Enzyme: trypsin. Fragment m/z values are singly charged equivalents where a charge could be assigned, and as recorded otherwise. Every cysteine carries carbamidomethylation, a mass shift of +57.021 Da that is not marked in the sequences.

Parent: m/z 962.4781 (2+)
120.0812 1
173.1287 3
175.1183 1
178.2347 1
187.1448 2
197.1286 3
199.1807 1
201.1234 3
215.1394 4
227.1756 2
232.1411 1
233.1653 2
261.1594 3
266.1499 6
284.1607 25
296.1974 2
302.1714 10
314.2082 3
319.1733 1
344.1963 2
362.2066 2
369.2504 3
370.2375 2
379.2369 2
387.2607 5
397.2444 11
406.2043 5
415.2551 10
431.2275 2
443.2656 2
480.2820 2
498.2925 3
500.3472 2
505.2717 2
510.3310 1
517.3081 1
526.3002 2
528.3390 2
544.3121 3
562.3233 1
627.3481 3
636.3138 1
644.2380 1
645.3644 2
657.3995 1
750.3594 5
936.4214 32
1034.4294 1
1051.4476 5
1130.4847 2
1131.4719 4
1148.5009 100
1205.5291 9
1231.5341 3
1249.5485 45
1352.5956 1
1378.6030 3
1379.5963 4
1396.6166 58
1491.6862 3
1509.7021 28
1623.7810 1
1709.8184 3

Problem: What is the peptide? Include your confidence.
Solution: {"ITSILFTPDGENMVSSGR": "high, 99%"}

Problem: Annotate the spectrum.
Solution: 175.12 = y1; 232.14 = y2; 319.17 = y3; 406.20 = y4; 505.27 = y5; 636.31 = y6; 750.36 = y7; 936.42 = y9; 1051.45 = y10; 1148.50 = y11; 1249.55 = y12; 1396.62 = y13; 1509.70 = y14; 1709.82 = y16; 215.14 = b2; 302.17 = b3; 415.26 = b4; 528.34 = b5; 1034.43 = y10-NH3; 1130.48 = y11-H2O; 1131.47 = y11-NH3; 1231.53 = y12-H2O; 1378.60 = y13-H2O; 1379.60 = y13-NH3; 1491.69 = y14-H2O; 197.13 = b2-H2O; 284.16 = b3-H2O; 397.24 = b4-H2O; 510.33 = b5-H2O; 657.40 = b6-H2O; 187.14 = a2; 387.26 = a4; 500.35 = a5; 173.13 = internal-SI-CO; 199.18 = internal-IL-CO; 201.12 = internal-SI; 227.18 = internal-IL; 233.17 = internal-LF-CO; 261.16 = internal-LF; 296.20 = internal-SIL-H2O; 314.21 = internal-SIL; 344.20 = internal-LFT-H2O; 362.21 = internal-LFT; 644.24 = internal-PDGENM; 120.08 = F immonium

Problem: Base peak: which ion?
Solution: m/z 1148.5009, ion y11, the last 11 residues (PDGENMVSSGR), charge 1+.

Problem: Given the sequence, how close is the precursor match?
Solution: A theoretical m/z of 962.4777 puts the error at +0.5 ppm.

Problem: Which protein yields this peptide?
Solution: Transducin beta-like protein 3 (LOC113492152, A0A7E5VAH3, Trichoplusia ni), residues 196 to 213.

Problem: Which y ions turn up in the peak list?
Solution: y1, y2, y3, y4, y5, y6, y7, y9, y10, y11, y12, y13, y14 and y16.